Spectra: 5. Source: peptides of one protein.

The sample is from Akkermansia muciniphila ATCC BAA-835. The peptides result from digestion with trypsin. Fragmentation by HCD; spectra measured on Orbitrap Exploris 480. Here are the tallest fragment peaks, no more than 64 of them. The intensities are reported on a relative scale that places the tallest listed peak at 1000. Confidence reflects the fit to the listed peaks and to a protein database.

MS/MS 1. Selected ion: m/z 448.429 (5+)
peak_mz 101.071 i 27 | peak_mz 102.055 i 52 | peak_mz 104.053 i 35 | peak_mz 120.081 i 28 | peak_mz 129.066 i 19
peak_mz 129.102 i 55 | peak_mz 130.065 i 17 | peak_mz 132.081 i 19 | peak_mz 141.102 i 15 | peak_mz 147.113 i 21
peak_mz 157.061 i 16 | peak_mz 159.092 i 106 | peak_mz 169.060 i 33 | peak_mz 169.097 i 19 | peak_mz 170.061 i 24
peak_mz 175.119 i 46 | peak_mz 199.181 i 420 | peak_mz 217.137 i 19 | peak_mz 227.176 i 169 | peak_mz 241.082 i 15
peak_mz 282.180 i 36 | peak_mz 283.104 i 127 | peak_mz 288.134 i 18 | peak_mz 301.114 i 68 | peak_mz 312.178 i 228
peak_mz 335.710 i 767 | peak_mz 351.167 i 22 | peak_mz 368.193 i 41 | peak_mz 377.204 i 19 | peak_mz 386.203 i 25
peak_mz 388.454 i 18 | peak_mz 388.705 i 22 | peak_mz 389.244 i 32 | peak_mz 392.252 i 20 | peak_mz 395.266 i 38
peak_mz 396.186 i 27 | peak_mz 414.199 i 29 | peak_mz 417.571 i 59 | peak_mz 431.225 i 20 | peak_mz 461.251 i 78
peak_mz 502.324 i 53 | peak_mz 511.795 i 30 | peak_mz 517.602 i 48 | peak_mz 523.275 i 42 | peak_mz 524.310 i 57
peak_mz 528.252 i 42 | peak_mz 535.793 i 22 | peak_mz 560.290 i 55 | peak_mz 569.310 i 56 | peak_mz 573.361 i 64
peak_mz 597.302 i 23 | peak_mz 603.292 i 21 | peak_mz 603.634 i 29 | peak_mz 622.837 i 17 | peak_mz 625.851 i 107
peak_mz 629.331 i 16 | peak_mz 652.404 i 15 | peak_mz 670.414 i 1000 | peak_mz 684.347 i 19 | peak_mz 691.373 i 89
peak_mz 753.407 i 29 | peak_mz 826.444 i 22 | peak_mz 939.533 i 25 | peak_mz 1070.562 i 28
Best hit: EGNLQEWMIDRIPKTDHR
Estimated probability: 99%
Peak labels: imm(Q) 101.071 | a_1+ 102.055 | imm(M) 104.053 | imm(W) 159.092 | b_2-H2O+ 169.060 | y_1+ 175.119 | b_3-H2O+ 283.104 | b_3+ 301.114 | y_2+ 312.178 | y_6++ 377.204 | a_4+ 386.203 | b_4-H2O+ 396.186 | b_4+ 414.199 | y_10+++ 417.571 | y_11+++ 461.251 | y_8++ 511.795 | y_12+++ 523.275 | y_4+ 528.252 | y_9++ 569.310 | y_10++ 625.851 | y_11++ 691.373 | y_6+ 753.407
Probably mixed in: LLPALLEK (2+, m/z 448.80): y_1+ 147.113 | b_2+ 227.176 | b_4+ 395.266 | y_4+ 502.324 | y_5+ 573.361 | y_6+ 670.414

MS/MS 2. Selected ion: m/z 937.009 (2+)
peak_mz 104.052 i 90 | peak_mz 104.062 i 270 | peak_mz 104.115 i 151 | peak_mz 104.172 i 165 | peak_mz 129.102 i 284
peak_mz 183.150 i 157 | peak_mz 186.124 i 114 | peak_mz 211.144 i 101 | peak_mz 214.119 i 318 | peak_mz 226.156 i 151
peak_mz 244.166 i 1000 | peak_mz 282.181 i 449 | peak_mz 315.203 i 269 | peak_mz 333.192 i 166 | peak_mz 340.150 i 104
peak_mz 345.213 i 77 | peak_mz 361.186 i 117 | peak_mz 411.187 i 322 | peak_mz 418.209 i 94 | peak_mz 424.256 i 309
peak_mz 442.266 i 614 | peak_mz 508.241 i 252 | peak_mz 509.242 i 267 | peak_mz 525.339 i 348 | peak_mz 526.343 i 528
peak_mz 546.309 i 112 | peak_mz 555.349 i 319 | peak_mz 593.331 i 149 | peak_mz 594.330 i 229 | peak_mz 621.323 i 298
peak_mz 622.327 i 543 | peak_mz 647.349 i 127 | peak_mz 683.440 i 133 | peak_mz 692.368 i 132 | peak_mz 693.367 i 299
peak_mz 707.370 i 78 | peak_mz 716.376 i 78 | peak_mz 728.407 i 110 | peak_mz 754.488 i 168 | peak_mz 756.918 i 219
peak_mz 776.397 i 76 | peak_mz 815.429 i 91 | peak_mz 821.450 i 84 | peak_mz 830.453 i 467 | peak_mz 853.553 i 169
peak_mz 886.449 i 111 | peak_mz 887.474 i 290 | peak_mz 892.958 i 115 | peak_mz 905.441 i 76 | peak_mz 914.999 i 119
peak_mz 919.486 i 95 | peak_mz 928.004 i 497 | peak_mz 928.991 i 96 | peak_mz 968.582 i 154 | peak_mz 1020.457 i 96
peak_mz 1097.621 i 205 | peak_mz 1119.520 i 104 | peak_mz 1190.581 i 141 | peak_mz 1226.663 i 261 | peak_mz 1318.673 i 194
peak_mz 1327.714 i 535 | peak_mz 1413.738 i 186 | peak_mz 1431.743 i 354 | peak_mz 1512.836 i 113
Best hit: VNFGKTEEDVAKLPTPK
Estimated probability: 99%
Peak labels: y_1-H2O+ 129.102 | int. LP-CO 183.150 | a_2+ 186.124 | int. LP 211.144 | b_2+ 214.119 | y_2-H2O+ 226.156 | y_2+ 244.166 | a_3+ 333.192 | y_3+ 345.213 | b_3+ 361.186 | b_4+ 418.209 | y_4-H2O+ 424.256 | y_4+ 442.266 | b_5+ 546.309 | y_5+ 555.349 | b_6+ 647.349 | y_6+ 683.440 | b_13-H2O++ 707.370 | b_13++ 716.376 | y_13++ 728.407 | y_7+ 754.488 | y_14++ 756.918 | b_7+ 776.397 | b_15++ 815.429 | y_15-H2O++ 821.450 | y_15++ 830.453 | y_8+ 853.553 | y_16++ 887.474 | b_8+ 905.441 | precursor-H2O++ 928.004 | y_9+ 968.582 | b_9+ 1020.457 | y_10+ 1097.621 | b_10+ 1119.520 | b_11+ 1190.581 | y_11+ 1226.663 | b_12+ 1318.673 | y_12+ 1327.714 | b_13-H2O+ 1413.738 | b_13+ 1431.743 | y_14+ 1512.836

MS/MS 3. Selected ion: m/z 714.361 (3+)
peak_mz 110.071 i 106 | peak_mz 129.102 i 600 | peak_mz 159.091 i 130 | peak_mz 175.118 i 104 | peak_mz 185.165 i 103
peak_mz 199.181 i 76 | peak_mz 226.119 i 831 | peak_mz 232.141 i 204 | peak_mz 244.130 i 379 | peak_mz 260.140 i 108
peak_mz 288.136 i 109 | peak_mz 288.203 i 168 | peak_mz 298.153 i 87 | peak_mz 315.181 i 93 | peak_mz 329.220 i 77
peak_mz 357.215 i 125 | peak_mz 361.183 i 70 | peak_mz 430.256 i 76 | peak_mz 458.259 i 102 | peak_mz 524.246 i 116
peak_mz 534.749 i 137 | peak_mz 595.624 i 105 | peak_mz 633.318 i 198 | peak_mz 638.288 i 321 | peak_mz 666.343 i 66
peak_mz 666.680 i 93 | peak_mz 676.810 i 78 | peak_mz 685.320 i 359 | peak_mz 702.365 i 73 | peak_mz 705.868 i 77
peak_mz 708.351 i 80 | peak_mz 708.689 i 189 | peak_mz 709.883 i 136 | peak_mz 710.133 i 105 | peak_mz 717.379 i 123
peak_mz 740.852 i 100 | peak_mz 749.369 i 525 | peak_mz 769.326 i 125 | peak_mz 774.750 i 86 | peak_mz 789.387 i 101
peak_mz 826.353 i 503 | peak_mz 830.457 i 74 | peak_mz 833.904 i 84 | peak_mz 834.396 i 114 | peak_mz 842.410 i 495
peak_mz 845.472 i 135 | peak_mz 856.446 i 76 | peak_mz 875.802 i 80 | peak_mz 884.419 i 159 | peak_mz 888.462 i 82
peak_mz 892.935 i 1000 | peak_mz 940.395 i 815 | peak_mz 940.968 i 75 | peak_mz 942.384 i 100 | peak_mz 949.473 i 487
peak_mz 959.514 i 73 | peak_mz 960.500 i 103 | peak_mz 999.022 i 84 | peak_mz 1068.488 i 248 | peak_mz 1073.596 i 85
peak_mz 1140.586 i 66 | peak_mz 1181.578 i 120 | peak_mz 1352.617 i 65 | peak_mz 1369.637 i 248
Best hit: GSVITWKGMLKNGMNYEGR
Estimated probability: 99%
Peak labels: imm(W) 159.091 | y_1+ 175.118 | b_3-H2O+ 226.119 | y_2+ 232.141 | b_3+ 244.130 | int. TW-CO 260.140 | int. TW 288.136 | int. WK 315.181 | a_4+ 329.220 | b_4+ 357.215 | y_3+ 361.183 | b_5+ 458.259 | y_4+ 524.246 | y_9++ 534.749 | y_16+++ 633.318 | y_5+ 638.288 | y_17+++ 666.343 | y_17+++ M+1 666.680 | y_12-NH3++ 676.810 | y_12++ 685.320 | precursor-H2O+++ 708.351 | precursor-NH3+++ 708.689 | y_13-NH3++ 740.852 | y_13++ 749.369 | y_6+ 769.326 | y_7+ 826.353 | y_14-NH3++ 833.904 | y_14++ 842.410 | y_15-NH3++ 884.419 | y_15++ 892.935 | y_8+ 940.395 | y_16-NH3++ 940.968 | y_16++ 949.473 | b_9+ 960.500 | y_17++ 999.022 | y_9+ 1068.488 | b_10+ 1073.596 | y_10+ 1181.578 | y_12-NH3+ 1352.617 | y_12+ 1369.637

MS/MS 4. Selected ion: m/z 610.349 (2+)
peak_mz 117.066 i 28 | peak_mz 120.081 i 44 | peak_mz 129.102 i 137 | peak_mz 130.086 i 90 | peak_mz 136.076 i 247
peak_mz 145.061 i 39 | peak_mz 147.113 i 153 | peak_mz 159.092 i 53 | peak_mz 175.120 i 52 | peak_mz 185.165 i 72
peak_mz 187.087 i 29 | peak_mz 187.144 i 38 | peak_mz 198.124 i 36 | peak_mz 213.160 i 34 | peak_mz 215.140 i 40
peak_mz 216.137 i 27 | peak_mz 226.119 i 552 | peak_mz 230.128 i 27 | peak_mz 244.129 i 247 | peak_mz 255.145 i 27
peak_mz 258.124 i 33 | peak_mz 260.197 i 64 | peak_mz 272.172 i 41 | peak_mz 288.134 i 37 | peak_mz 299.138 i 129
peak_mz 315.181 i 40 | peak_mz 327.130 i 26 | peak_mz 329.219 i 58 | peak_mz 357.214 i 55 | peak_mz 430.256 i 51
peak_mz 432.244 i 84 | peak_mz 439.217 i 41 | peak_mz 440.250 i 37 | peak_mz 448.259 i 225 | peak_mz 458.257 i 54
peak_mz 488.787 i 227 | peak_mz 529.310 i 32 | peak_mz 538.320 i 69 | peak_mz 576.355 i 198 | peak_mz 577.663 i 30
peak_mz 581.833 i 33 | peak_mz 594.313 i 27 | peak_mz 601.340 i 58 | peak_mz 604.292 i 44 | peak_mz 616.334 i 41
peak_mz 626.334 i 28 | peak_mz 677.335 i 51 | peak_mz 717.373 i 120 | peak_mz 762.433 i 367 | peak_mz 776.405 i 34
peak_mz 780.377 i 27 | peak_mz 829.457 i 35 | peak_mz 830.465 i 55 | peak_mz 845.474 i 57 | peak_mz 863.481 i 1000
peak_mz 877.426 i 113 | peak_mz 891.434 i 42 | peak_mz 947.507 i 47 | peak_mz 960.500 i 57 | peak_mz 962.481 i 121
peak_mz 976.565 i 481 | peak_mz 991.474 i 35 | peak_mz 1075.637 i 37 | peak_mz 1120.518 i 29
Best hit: GSVITWKGMLK
Estimated probability: 99%
Peak labels: a_2+ 117.066 | y_1-H2O+ 129.102 | y_1-NH3+ 130.086 | b_2+ 145.061 | y_1+ 147.113 | imm(W) 159.092 | int. VI-CO 185.165 | int. IT-CO 187.144 | int. VI 213.160 | int. IT 215.140 | a_3+ 216.137 | b_3-H2O+ 226.119 | b_3+ 244.129 | y_2+ 260.197 | int. TW 288.134 | int. WK 315.181 | a_4+ 329.219 | b_4+ 357.214 | y_7++ 432.244 | b_5-H2O+ 440.250 | y_4+ 448.259 | b_5+ 458.257 | y_8++ 488.787 | y_9-H2O++ 529.310 | y_9++ 538.320 | y_5+ 576.355 | y_10++ 581.833 | precursor-H2O++ 601.340 | b_6-H2O+ 626.334 | y_6+ 762.433 | b_8+ 829.457 | y_7-H2O+ 845.474 | y_7+ 863.481 | b_9+ 960.500 | y_8+ 976.565 | y_9+ 1075.637

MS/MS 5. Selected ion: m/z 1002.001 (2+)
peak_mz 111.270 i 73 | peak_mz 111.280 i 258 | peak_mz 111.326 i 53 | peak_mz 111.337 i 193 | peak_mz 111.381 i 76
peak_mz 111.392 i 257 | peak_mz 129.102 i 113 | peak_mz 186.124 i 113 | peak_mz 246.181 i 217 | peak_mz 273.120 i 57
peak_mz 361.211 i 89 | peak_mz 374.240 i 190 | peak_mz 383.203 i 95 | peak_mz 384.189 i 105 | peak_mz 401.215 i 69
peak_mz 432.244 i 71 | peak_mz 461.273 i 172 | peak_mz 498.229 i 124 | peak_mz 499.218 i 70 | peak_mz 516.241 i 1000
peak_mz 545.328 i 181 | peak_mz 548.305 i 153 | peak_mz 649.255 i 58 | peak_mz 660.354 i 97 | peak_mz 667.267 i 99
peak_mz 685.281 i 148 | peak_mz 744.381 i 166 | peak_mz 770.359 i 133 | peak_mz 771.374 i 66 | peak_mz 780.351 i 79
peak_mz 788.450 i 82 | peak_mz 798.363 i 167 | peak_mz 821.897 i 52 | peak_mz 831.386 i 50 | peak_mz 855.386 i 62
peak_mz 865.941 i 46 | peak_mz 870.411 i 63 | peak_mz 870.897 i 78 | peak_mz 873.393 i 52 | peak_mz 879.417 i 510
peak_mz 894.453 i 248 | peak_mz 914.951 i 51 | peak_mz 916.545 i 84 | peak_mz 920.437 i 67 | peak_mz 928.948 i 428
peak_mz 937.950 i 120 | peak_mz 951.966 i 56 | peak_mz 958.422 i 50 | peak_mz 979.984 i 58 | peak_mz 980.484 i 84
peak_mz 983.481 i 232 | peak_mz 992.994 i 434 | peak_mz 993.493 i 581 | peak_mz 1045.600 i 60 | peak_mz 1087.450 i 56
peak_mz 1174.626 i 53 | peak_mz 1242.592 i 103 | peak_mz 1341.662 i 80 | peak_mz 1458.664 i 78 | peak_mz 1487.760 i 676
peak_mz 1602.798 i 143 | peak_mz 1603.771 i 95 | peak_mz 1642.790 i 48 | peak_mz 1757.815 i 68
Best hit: TNGKDPSEEEKKDLADVK
Estimated probability: 99%
Peak labels: y_1-H2O+ 129.102 | int. GK 186.124 | y_2+ 246.181 | b_3+ 273.120 | y_3+ 361.211 | b_4-H2O+ 383.203 | b_4-NH3+ 384.189 | b_4+ 401.215 | y_4+ 432.244 | b_5-H2O+ 498.229 | b_5-NH3+ 499.218 | b_5+ 516.241 | y_5+ 545.328 | y_6+ 660.354 | y_13++ 744.381 | y_7+ 788.450 | b_15++ 821.897 | y_15++ 865.941 | b_16-H2O++ 870.411 | b_16-NH3++ 870.897 | b_16++ 879.417 | y_16++ 894.453 | y_8+ 916.545 | b_17-NH3++ 920.437 | b_17++ 928.948 | b_9+ 958.422 | precursor-H2O++ 992.994 | precursor-NH3++ 993.493 | y_9+ 1045.600 | b_10+ 1087.450 | y_10+ 1174.626 | b_13+ 1458.664 | y_13+ 1487.760 | y_14+ 1602.798 | b_15+ 1642.790 | b_16+ 1757.815

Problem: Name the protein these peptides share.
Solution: Glycosyl hydrolase (Amuc_1120, B2UR61).

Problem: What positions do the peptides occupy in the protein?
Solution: GSVITWKGMLK (209-219), GSVITWKGMLKNGMNYEGR (209-227), VNFGKTEEDVAKLPTPK (311-327), TNGKDPSEEEKKDLADVK (511-528), EGNLQEWMIDRIPKTDHR (595-612).

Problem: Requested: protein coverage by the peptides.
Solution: 72 out of 796 residues (9%).